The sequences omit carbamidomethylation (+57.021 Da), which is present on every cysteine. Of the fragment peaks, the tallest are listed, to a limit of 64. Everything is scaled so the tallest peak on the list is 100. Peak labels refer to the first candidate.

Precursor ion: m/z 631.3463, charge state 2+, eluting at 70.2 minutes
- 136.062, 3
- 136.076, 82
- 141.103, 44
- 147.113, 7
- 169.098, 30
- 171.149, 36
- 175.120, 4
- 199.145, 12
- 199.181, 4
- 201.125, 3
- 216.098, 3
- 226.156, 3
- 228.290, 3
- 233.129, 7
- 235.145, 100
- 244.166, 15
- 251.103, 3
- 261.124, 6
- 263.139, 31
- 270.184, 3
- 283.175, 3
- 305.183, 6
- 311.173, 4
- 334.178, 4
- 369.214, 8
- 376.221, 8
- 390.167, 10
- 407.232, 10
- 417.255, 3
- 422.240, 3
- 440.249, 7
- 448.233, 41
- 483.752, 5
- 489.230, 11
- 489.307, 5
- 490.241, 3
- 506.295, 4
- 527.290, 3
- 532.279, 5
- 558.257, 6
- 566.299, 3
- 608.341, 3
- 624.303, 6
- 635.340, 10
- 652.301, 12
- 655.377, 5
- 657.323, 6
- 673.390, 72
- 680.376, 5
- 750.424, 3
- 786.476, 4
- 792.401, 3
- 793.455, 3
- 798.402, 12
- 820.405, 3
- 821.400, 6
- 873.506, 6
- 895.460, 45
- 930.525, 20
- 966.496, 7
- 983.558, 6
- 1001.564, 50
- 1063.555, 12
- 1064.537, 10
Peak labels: 136.08 [imm. Y], 147.11 [y1], 171.15 [a2], 199.15 [b2], 226.16 [y2-H2O], 244.17 [y2], 390.17 [internal PYE], 407.23 [y3], 448.23 [y7++], 483.75 [y8++], 506.30 [y4], 532.28 [y9++], 558.26 [internal PAPYE], 635.34 [y5], 652.30 [internal PYEVY], 657.32 [internal PAPYEV], 798.40 [y6], 895.46 [y7], 966.50 [y8], 1063.56 [y9]
ID: VVPAPYEVYPK
Assignment confidence: 99%
Modified residues: none; Calculated mass: 1260.6754 Da; Mass error: +2.1 ppm; Observed mass: 1260.678 Da; Cleavage: one end was not made by the enzyme; Stretches of unproven order: none

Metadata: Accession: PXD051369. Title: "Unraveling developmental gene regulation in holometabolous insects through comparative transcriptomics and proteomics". The material is from Bombyx mori. The proteins were cleaved with trypsin. The fragmentation method was HCD, and the measurements were made on Orbitrap Exploris 480.